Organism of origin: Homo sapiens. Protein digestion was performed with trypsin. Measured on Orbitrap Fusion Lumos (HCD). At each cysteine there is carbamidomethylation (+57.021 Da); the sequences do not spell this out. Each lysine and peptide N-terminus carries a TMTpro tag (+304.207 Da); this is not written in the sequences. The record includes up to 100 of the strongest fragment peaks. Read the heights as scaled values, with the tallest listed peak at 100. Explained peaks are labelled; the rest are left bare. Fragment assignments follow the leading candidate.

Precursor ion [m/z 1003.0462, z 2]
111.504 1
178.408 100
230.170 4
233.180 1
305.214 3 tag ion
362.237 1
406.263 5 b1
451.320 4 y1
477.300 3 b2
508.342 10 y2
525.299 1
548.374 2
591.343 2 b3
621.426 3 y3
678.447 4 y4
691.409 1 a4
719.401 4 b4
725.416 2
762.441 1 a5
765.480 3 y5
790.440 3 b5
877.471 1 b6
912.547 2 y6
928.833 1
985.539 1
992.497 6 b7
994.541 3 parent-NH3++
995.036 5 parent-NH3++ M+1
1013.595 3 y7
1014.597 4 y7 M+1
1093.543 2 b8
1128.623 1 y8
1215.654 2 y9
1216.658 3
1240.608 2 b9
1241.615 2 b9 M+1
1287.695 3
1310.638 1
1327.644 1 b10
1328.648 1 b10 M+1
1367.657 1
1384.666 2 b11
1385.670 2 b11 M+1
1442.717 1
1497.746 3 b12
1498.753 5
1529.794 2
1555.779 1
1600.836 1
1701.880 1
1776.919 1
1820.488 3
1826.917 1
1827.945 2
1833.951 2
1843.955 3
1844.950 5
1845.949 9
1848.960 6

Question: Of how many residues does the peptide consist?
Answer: Length: 14 residues.

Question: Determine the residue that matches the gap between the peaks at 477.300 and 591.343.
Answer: The gap is 114.043, which matches asparagine (N), residue mass 114.043.

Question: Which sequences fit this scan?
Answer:
1) TANQASDTFSGIGK, probability 0.99

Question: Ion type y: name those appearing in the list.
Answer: y1, y2, y3, y4, y5, y6, y7, y8 and y9.